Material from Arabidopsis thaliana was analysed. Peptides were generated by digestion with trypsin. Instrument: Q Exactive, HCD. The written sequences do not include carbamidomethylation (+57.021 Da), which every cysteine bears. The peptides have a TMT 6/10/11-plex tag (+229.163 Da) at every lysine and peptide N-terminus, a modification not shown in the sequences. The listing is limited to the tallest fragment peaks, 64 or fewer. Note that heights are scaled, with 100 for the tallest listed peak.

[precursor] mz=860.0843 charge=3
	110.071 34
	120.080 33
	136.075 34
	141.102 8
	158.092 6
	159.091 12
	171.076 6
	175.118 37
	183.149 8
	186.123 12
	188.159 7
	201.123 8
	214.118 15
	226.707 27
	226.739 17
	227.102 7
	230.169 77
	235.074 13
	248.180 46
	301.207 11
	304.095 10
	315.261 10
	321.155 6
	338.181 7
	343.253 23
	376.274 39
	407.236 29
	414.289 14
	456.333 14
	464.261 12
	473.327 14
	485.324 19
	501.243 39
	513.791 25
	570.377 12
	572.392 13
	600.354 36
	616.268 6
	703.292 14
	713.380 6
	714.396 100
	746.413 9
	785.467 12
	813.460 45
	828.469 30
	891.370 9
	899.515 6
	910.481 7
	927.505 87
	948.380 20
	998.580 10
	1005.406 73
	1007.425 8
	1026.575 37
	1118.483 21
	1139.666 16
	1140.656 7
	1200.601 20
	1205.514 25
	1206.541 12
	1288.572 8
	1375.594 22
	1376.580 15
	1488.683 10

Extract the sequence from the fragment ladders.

With a charge of 3+, the precursor at m/z 860.0843 amounts to 2577.231 Da as a neutral molecule.

Take water plus a proton (19.018) as the start and read the y series from the C-terminus:
y1 175.118: +156.100 = R
y2 338.181: +163.063 = Y
y3 501.243: +163.062 = Y
y4 616.268: +115.025 = D
y5 703.292: +87.024 = S
y7 891.370: +188.078 = perhaps G + M, or S + T (order unknown)
y8 948.380: +57.010 = G
y9 1005.406: +57.026 = G
y10 1118.483: +113.077 = L/I
y11 1205.514: +87.031 = S
What remains between the final y ion and the whole peptide (MH+)? 1372.72 = a gap (residues unknown)

The b-ion series, read from the N-terminus, with a start of 1.007 (one proton):
b1 301.207: +300.200 = A with the terminal +229.16
b2 414.289: +113.082 = L/I
b3 485.324: +71.035 = A
b4 600.354: +115.030 = D
b5 714.396: +114.042 = N
b6 813.460: +99.064 = V
b7 927.505: +114.045 = N
b8 1026.575: +99.070 = V
b9 1139.666: +113.091 = L/I

Joining the ladders at b 1139.666 and y 1205.514: 234.07 = perhaps M(+15.99) + S (order unknown)

Sequence with mass gaps: ALADNVNVL[234.07 Da]SLGG[188.078 Da]SDYYR. L is written for L/I.

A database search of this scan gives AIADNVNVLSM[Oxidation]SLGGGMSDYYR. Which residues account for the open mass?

- SM[Oxidation]: calculated 234.067, observed 234.07
- GM: calculated 188.062, observed 188.078
Its calculated mass is 2577.241 Da, and the precursor gives 2577.231.

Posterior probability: 0.99
Marked peaks: 175.118 y1, 338.181 y2, 501.243 y3, 616.268 y4, 703.292 y5, 891.370 y7, 948.380 y8, 1005.406 y9, 1118.483 y10, 1205.514 y11, 301.207 b1, 414.289 b2, 485.324 b3, 600.354 b4, 714.396 b5, 813.460 b6, 927.505 b7, 1026.575 b8, 1139.666 b9, 158.092 y1-NH3, 321.155 y2-NH3, 1288.572 y12-CH4SO, 1375.594 y13-CH4SO, 1488.683 y14-CH4SO, 910.481 b7-NH3, 785.467 a6, 899.515 a7, 998.580 a8, 186.123 int. NV-CO, 201.123 int. LS, 214.118 int. NV, 235.074 int. SM[Oxidation], 136.075 imm(Y), 230.169 tag ion, 1140.656 b9 13C, 1376.580 y13-CH4SO 13C